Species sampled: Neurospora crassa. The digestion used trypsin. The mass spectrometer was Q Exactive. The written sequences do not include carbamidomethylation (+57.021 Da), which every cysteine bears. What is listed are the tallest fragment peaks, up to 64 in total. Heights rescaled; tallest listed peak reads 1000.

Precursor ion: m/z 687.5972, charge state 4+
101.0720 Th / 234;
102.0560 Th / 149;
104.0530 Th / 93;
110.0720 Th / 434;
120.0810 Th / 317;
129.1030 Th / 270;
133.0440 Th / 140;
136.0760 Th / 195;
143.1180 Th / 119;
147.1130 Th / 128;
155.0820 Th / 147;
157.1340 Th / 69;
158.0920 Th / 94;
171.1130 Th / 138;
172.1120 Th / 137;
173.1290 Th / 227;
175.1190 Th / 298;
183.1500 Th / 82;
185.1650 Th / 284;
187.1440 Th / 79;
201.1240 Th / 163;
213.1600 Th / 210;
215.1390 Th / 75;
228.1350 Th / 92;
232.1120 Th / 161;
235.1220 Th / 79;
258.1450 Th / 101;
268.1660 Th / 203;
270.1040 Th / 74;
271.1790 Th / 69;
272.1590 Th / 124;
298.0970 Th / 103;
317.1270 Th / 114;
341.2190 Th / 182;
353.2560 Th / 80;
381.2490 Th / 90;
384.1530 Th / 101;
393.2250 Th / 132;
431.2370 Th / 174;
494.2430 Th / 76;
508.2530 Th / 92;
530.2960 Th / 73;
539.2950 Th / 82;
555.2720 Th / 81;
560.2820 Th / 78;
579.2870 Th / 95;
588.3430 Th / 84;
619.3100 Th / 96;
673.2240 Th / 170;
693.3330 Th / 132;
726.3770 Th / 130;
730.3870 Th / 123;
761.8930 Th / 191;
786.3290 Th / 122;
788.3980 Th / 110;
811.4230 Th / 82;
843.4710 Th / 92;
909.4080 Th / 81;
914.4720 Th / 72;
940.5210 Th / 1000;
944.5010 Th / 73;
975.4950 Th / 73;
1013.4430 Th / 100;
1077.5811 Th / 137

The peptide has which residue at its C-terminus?
R = arginine.

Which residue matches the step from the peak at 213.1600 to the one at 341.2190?
The match is glutamine (Q): gap 128.0590, residue mass 128.0586.

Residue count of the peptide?
25 amino acid residues.

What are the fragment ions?
175.1190	y1 +R
431.2370	y4 +AGQ
560.2820	y5 +E
730.3870	y7 +AV
843.4710	y8 +I
940.5210	y9 +P
1077.5811	y10 +H
539.2950	y10^2
619.3100	y11^2 +C
726.3770	y13^2 +TL
761.8930	y14^2 +A
811.4230	y15^2 +V
213.1600	b2 +IV
341.2190	b3 +Q
1013.4430	b9
158.0920	y1-NH3
185.1650	a2
143.1180	int. VA-CO
155.0820	int. PG
171.1130	int. VA
187.1440	int. TL-CO
215.1390	int. TL
228.1350	int. VQ
270.1040	int. CH-CO
272.1590	int. VAT
298.0970	int. CH
381.2490	int. PIAV
384.1530	int. PGDN
673.2240	int. PGDNCE
101.0720	Imm-Q
102.0560	Imm-E
110.0720	Imm-H
133.0440	Imm-C(cam)

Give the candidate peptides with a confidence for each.
IVQPGDNCELVATLCHPIAVEAGQR
Probability: 0.99
Alternative assignments: nothing close

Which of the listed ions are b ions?
b2, b3 and b9.

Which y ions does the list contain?
y1, y4, y5, y7, y8, y9, y10, y11, y13, y14 and y15.

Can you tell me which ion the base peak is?
m/z 940.5210 is due to y9, that is, the last 9 residues (PIAVEAGQR), charge 1+.